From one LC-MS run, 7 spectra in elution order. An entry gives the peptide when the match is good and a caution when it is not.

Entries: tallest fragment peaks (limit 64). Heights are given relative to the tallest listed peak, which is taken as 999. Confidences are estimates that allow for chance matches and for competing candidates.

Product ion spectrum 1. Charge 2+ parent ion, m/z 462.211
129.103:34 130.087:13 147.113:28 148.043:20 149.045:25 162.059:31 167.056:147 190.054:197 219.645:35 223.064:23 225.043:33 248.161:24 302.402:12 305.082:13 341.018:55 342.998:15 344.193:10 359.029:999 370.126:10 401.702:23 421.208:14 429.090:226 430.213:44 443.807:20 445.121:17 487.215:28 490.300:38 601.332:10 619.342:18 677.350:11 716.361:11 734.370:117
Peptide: none found

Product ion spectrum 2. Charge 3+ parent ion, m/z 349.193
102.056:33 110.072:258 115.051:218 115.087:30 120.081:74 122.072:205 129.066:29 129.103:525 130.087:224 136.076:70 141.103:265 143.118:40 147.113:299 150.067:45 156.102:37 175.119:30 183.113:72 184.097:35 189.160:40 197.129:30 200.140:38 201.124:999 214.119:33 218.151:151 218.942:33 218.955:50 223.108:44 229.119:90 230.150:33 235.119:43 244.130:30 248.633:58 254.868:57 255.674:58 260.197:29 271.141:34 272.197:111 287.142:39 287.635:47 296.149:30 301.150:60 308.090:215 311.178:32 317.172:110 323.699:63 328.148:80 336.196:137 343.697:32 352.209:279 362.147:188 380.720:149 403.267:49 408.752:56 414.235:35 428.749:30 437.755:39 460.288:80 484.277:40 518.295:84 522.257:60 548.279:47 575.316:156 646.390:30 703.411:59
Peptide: NLDKSINNK
Certainty: likely, 75%
Competing matches: GDVAGKKNEK (long shot, 5%)
More than one sequence is compatible with the scan.
Assigned peaks under the best match:
m/z 129.103: y1-H2O
m/z 147.113: y1
m/z 352.209: y6²⁺
m/z 130.087: y1-NH3
m/z 575.316: y5
m/z 703.411: y6
m/z 200.140: a2
m/z 343.697: y6-NH3²⁺
m/z 311.178: y8³⁺
m/z 244.130: y2-NH3

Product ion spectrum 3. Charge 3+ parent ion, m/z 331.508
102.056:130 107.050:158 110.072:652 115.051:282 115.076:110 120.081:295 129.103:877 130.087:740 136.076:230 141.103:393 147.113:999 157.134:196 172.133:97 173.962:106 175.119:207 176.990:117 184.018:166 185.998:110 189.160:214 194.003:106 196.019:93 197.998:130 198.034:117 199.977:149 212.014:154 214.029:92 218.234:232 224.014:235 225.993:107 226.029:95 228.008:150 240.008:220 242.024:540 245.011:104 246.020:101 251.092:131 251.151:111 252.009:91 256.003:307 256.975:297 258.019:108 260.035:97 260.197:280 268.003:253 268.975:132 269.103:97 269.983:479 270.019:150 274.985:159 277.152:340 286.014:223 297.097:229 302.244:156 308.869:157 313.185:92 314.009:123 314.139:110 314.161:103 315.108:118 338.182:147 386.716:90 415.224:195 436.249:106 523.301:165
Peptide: none found

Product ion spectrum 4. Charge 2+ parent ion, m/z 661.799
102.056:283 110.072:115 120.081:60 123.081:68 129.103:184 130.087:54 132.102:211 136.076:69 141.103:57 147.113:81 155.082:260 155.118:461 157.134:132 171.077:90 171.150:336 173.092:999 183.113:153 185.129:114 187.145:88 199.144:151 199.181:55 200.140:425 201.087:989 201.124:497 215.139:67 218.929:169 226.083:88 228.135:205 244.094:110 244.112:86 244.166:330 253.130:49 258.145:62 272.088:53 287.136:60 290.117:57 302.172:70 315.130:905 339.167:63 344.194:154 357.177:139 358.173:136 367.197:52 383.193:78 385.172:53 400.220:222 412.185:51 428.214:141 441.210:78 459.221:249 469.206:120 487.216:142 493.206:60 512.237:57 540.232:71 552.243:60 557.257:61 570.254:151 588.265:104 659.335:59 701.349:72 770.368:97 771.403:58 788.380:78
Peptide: unidentified

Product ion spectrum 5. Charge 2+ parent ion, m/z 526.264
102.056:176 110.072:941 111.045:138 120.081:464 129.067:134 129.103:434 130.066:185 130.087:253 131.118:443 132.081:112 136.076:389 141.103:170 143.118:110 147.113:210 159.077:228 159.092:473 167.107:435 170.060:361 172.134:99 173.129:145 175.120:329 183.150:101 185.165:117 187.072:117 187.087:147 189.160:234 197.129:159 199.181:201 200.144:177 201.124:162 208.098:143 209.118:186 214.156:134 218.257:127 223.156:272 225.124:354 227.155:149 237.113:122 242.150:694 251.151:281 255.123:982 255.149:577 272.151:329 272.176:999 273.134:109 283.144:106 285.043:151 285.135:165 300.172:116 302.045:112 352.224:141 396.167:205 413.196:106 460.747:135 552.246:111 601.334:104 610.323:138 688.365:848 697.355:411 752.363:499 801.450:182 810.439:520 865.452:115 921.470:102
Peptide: WISIM[Oxidation]TER
Certainty: toss-up, 60%
Competing matches: -
Assigned peaks:
m/z 272.176: a2
m/z 688.365: y6-CH4SO
m/z 752.363: y6
m/z 159.092: immonium W
m/z 175.120: y1
m/z 801.450: y7-CH4SO
m/z 102.056: immonium E
m/z 300.172: b2
m/z 865.452: y7
m/z 552.246: y4
m/z 601.334: y5-CH4SO

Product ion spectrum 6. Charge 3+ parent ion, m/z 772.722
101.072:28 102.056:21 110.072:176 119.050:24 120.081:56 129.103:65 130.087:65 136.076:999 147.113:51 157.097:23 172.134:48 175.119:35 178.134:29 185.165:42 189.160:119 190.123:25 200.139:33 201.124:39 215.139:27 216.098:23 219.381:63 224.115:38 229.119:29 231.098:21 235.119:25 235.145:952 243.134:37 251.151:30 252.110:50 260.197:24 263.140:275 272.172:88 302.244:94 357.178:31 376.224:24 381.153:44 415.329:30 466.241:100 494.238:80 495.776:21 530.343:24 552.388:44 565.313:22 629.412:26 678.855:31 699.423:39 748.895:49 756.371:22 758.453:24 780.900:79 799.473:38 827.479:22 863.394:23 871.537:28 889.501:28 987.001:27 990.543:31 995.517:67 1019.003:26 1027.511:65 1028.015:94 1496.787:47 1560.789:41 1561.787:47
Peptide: unidentified

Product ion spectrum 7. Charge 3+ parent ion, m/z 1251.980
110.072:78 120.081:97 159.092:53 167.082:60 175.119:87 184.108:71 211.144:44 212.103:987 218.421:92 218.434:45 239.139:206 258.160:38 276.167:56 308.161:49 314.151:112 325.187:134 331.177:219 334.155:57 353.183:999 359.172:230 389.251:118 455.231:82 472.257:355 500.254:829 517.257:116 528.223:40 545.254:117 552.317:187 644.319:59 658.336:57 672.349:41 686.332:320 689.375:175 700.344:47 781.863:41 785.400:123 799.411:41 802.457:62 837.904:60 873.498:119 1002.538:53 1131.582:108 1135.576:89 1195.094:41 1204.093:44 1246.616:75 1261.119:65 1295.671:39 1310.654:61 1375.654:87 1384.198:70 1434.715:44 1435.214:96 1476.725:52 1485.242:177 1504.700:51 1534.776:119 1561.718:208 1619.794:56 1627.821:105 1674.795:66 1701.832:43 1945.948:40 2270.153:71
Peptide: unassigned

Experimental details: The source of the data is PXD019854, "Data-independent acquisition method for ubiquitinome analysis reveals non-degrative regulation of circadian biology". The sample is from Homo sapiens. The sample: strain: U2OS; material: cells; treatment: MG132 (proteasome inhibitor); dose: 10 µM; time: 4 h; medium: DMEM with 10% fetal bovine serum; extract: diGly (K-ε-GG) antibody enrichment; fraction: pool P2. The proteins underwent trypsin digestion. Measured on Q Exactive (HCD).